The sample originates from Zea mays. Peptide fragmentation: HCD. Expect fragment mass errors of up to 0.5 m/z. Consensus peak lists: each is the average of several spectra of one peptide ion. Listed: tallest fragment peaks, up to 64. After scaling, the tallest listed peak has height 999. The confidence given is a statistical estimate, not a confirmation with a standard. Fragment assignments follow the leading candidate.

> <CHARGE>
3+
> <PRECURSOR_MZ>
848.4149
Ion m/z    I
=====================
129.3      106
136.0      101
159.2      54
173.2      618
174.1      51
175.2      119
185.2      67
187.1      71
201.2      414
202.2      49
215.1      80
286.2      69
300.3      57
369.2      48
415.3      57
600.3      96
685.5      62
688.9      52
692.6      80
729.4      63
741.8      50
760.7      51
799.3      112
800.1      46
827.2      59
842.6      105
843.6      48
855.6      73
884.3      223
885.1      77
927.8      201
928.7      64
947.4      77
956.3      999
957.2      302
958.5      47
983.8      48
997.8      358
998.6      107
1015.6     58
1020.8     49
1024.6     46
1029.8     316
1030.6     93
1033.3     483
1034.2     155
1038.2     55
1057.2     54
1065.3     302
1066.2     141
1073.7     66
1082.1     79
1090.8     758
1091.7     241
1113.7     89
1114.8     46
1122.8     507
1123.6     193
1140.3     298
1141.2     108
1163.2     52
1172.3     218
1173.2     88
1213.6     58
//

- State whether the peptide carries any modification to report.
  Modified: yes (oxidation on M6).

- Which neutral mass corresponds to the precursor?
  Neutral mass: 2542.223 Da; formula: (m/z − 1.00728) × 3.

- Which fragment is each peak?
  136.0  Imm-Y
173.2  a2
175.2  y1
201.2  b2
300.3  b3
415.3  b4
600.3  y4
685.5  y10^2
729.4  y5
799.3  y12^2
855.6  y13^2
884.3  y14^2
927.8  y15^2
956.3  y16^2
1029.8  y17^2
1038.2  b19^2
1065.3  y18^2
1113.7  y19-H2O^2
1122.8  y19^2
1163.2  y20-H2O^2
1172.3  y20^2
1213.6  y9

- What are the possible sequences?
  SLVDAM(+15.99)GSGINLREEILEMYMR
Conf.: 99%

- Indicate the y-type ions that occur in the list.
  y1, y4, y5, y9, y10, y12, y13, y14, y15, y16, y17, y18, y19 and y20.

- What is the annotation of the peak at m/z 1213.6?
  At m/z 1213.6 the ion is y9, which denotes the last 9 residues (EEILEMYMR), charge 1+.

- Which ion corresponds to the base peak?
  The signal at m/z 956.3 corresponds to y16^2, namely the last 16 residues (GSGINLREEILEMYMR), charge 2+.

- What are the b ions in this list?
  b2, b3, b4 and b19.